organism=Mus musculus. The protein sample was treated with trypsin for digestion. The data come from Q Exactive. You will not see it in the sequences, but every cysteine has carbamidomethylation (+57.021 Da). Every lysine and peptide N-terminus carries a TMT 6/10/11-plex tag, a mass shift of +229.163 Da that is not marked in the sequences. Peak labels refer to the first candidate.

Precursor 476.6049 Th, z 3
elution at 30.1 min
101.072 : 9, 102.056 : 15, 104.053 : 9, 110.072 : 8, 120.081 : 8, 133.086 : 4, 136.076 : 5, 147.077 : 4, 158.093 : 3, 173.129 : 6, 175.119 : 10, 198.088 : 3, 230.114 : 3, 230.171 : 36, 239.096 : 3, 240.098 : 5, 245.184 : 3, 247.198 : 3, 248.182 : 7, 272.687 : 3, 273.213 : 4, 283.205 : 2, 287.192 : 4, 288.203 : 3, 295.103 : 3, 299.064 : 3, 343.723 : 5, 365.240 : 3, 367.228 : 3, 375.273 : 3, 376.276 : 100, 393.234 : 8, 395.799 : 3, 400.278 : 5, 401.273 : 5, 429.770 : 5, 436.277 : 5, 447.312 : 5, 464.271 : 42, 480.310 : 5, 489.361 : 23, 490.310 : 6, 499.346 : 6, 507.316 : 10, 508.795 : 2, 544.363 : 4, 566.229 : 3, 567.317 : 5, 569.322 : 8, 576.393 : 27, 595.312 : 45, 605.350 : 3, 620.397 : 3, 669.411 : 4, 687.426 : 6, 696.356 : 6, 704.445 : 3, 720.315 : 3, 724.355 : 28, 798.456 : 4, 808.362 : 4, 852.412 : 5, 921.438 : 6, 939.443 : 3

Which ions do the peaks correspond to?
y1 +K at 376.28; y2 +I at 489.36; y2++ at 245.18; y3 +S at 576.39; y4 +Q at 704.45; b1 +Y at 393.23; b2 +A at 464.27; b3 +M at 595.31; b4 +E at 724.36; b5 +Q at 852.41; b6 +S at 939.44; y4-NH3 at 687.43; y4-H2O++ at 343.72; b6-H2O at 921.44; a1 at 365.24; a2 at 436.28; a3 at 567.32; a4 at 696.36; imm Q at 101.07; imm E at 102.06; imm M at 104.05; imm Y at 136.08; tag ion at 230.17

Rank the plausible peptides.
YAMEQSIK (secure, 99%)

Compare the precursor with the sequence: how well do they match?
Calculation gives m/z 476.6038, hence an error of +2.3 ppm.

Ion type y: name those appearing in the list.
y1, y2, y3 and y4.